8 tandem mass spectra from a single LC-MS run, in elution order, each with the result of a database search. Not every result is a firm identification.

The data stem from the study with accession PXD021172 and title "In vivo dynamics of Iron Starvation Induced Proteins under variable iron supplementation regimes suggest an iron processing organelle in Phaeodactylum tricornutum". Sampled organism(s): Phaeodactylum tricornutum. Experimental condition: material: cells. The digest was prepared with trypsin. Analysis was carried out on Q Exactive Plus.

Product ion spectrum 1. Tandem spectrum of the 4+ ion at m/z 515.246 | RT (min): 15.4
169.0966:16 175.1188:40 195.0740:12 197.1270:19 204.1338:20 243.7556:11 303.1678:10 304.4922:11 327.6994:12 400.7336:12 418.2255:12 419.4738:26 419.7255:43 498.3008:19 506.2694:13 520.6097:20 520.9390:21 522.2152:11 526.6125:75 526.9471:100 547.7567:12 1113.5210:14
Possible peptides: no peptide assigned

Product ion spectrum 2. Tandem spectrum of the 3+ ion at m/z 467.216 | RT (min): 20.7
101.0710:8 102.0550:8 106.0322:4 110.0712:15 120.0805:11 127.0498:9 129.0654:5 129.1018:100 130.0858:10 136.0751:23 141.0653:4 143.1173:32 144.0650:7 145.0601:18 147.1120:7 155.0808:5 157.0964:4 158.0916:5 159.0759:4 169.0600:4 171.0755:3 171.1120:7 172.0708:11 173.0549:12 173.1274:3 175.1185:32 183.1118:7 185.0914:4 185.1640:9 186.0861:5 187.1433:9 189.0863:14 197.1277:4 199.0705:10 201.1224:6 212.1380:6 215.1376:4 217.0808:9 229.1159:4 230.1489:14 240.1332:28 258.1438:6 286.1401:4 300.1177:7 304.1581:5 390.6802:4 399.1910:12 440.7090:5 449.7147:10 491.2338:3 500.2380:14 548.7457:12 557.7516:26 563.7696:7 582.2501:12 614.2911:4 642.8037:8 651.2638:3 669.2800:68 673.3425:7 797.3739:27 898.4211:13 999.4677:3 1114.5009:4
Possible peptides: {"DIGDYHRSGDHK": 0.75}
Peak annotations:
101.0710 8 none
102.0550 8 none
106.0322 4 none
110.0712 15 imm. H
120.0805 11 none
127.0498 9 none
129.0654 5 none
129.1018 100 y1-H2O
130.0858 10 y1-NH3
136.0751 23 imm. Y
141.0653 4 none
143.1173 32 none
144.0650 7 none
145.0601 18 none
147.1120 7 y1
155.0808 5 none
157.0964 4 none
158.0916 5 none
159.0759 4 none
169.0600 4 none
171.0755 3 none
171.1120 7 none
172.0708 11 none
173.0549 12 none
173.1274 3 none
175.1185 32 none
183.1118 7 none
185.0914 4 none
185.1640 9 none
186.0861 5 none
187.1433 9 none
189.0863 14 none
197.1277 4 none
199.0705 10 none
201.1224 6 a2
212.1380 6 none
215.1376 4 none
217.0808 9 none
229.1159 4 b2
230.1489 14 none
240.1332 28 none
258.1438 6 a3
286.1401 4 b3
300.1177 7 none
304.1581 5 none
390.6802 4 none
399.1910 12 y3
440.7090 5 none
449.7147 10 none
491.2338 3 y8-H2O(2+)
500.2380 14 y8(2+)
548.7457 12 y9-H2O(2+)
557.7516 26 y9(2+)
563.7696 7 none
582.2501 12 none
614.2911 4 none
642.8037 8 y11(2+)
651.2638 3 none
669.2800 68 none
673.3425 7 none
797.3739 27 none
898.4211 13 none
999.4677 3 y8
1114.5009 4 y9

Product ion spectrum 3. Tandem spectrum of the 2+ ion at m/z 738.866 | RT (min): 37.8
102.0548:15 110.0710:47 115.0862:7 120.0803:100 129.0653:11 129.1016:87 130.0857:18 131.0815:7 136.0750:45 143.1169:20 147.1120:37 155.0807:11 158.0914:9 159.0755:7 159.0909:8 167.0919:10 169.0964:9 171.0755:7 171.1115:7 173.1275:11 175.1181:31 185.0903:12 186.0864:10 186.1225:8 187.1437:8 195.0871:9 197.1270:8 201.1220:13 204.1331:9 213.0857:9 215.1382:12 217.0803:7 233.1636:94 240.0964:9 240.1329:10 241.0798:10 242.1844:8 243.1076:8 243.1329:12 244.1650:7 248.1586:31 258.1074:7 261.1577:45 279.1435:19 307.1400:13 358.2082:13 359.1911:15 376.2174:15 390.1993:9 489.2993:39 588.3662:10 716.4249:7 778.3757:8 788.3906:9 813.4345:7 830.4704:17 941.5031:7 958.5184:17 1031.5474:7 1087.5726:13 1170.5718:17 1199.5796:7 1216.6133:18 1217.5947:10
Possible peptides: unidentified

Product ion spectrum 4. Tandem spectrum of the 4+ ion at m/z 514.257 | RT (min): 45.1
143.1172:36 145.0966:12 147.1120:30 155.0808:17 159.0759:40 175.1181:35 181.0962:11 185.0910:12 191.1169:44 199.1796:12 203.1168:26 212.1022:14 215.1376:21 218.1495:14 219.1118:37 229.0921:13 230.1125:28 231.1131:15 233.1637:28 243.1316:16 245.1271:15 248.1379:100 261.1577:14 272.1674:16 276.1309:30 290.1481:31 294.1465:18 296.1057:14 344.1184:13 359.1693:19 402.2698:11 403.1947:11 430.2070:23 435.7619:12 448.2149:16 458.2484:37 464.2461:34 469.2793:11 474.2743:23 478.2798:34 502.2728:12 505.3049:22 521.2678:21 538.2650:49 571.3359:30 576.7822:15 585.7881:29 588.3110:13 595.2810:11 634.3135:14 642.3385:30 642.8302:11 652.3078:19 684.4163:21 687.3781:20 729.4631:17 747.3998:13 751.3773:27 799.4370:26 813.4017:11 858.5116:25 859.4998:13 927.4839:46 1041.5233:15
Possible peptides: no reliable match

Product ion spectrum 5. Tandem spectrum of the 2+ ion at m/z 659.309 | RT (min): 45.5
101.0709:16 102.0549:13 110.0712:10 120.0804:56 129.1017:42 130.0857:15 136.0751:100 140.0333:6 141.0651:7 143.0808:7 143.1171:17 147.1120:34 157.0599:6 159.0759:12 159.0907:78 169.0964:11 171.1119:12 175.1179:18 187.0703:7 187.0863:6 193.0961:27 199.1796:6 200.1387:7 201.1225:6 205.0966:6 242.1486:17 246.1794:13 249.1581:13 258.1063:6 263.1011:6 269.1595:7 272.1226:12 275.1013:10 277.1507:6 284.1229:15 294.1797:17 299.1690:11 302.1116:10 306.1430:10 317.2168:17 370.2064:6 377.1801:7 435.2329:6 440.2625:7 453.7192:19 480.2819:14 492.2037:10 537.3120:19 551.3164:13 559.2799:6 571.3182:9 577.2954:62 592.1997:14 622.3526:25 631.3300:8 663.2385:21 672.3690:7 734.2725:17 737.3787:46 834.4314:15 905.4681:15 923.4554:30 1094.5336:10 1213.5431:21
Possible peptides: none found

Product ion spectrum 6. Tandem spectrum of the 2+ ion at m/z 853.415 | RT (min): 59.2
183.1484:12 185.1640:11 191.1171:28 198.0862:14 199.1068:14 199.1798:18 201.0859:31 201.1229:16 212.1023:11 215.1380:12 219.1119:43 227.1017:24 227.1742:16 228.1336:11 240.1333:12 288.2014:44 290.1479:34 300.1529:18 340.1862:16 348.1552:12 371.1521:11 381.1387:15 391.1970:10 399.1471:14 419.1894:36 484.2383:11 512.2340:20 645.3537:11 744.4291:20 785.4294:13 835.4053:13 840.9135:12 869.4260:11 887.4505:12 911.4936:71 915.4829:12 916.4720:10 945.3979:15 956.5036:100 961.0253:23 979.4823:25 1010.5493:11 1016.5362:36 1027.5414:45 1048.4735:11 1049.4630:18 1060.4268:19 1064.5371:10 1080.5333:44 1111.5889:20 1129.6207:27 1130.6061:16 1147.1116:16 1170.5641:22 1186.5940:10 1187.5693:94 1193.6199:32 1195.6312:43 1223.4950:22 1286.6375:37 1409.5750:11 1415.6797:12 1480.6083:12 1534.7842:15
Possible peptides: unknown

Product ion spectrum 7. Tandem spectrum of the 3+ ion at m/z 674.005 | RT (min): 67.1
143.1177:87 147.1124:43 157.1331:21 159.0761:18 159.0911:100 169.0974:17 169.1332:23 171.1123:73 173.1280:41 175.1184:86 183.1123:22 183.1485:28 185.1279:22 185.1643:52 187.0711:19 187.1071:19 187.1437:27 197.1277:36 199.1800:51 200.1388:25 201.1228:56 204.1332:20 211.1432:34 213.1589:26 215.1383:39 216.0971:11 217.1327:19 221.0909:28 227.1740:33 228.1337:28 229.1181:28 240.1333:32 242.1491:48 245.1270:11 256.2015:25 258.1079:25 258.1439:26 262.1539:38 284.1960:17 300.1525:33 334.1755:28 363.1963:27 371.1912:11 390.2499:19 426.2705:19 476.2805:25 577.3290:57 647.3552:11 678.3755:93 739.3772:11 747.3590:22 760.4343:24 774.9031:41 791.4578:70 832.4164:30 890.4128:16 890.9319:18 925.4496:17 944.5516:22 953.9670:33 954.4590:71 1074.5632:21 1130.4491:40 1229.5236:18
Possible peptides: unidentified

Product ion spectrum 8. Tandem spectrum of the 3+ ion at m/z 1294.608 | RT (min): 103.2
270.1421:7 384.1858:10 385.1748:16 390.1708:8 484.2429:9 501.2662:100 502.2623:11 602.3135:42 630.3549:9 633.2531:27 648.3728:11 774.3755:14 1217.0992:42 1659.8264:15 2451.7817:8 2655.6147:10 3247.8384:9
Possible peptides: unidentified